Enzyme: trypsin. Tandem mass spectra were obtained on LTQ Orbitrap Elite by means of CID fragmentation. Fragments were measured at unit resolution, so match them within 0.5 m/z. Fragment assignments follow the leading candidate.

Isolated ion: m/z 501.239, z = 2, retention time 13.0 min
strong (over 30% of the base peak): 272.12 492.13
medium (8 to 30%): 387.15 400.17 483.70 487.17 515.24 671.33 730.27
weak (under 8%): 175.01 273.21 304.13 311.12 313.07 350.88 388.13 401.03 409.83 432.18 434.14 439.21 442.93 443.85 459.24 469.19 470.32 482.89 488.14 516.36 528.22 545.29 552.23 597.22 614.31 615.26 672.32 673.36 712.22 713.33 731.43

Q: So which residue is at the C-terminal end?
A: Residue: arginine (R).

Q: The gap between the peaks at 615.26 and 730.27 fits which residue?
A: Observed difference: 115.01. Matching residue: aspartate (D). Residue mass: 115.03.

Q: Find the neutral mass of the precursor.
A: Mass (neutral) 1000.463 Da, computed as (m/z − 1.00728) × 2.

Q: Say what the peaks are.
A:
  272.12 y2
  313.07 b3-H2O
  387.15 y3
  400.17 y7²⁺
  459.24 a5
  469.19 b5-H2O
  487.17 b5
  488.14 b5 isotope
  492.13 precursor-H2O²⁺
  515.24 y4
  516.36 y4 isotope
  614.31 y5
  615.26 b6
  671.33 y6
  672.32 y6 isotope
  712.22 b7-H2O
  730.27 b7
  731.43 b7 isotope

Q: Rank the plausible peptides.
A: DSQGVQDPR
Assignment confidence: almost certain

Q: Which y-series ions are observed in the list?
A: y2, y3, y4, y5, y6 and y7.

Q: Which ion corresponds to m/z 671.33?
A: It is y6 at m/z 671.33: the last 6 residues (GVQDPR), charge 1+.

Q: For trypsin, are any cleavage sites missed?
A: None.